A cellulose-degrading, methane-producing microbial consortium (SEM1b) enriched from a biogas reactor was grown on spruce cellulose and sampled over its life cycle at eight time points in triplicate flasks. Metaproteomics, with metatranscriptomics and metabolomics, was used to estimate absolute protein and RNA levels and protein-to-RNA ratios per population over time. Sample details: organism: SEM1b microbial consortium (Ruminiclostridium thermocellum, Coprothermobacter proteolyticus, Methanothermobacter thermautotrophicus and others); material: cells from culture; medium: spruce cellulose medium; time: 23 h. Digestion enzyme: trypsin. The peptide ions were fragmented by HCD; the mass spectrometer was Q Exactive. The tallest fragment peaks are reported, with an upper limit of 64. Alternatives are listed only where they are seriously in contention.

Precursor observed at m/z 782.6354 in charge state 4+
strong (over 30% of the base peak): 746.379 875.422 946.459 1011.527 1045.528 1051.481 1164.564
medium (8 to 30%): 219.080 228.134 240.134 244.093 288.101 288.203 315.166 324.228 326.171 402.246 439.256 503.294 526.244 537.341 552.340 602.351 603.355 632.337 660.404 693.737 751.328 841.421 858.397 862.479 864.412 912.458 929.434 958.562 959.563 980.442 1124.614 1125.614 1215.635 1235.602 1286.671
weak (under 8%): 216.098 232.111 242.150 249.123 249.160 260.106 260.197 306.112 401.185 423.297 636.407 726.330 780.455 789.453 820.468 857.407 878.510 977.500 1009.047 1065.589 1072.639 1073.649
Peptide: GTVVEGHNDAAIAM(+15.99)SLC(+57.02)VAGLVAENETNIR [probable]
Monoisotopic mass: 3126.5074 Da
Mass error: +1.6 ppm
Matched intensity: 59%
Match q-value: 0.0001
Protein: 3-phosphoshikimate 1-carboxyvinyltransferase (aroA, A3DGD9)
Location: 375-404
Taxon: Acetivibrio thermocellus
Observed mass: 3126.512 Da
Residues the ladder does not order: G1-A10, M14-V18, G20-L21, I29-R30
Peak identities:
ion	m/z
y8	946.459
b11	1051.481
y7	875.422
y6	746.379
b12	1164.564
y9	1045.528
y4	503.294
y11	1215.635
y12	1286.671
y5	632.337
b10	980.442
b13	1235.602
internal-AM(+15.99)S-H2O	288.101
internal-EN	244.093
y3	402.246
internal-NI	228.134
y8-NH3	929.434
b3-H2O	240.134
y2	288.203
y7-NH3	858.397
internal-AM(+15.99)	219.080
b11²⁺	526.244
internal-C(+57.02)V-CO	232.111
b15-H2O²⁺	726.330
internal-TN	216.098
internal-AM(+15.99)S	306.112
internal-C(+57.02)V	260.106
internal-AGL	242.150
y7-H2O	857.407